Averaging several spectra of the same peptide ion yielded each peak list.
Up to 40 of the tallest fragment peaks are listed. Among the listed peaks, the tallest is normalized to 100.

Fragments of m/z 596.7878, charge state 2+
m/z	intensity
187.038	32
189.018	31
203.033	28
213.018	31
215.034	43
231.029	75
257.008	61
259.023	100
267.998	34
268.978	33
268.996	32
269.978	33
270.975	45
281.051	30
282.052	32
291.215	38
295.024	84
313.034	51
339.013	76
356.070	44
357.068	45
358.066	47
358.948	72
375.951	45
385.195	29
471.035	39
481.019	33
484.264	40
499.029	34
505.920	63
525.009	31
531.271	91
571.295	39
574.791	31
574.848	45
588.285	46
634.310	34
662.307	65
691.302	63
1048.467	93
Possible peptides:
  (itraq4)-GGGSVC(cam)PVC(cam)R - 0.60
Fragment ions:
y4 531.271
y5 +C(cam) 691.302
b6 662.307
b4-H2O 385.195
b5-H2O 484.264
a6 634.310
prec-NH3(2+) 588.285

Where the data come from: Species sampled: Plasmodium falciparum. Precursors were fragmented using HCD.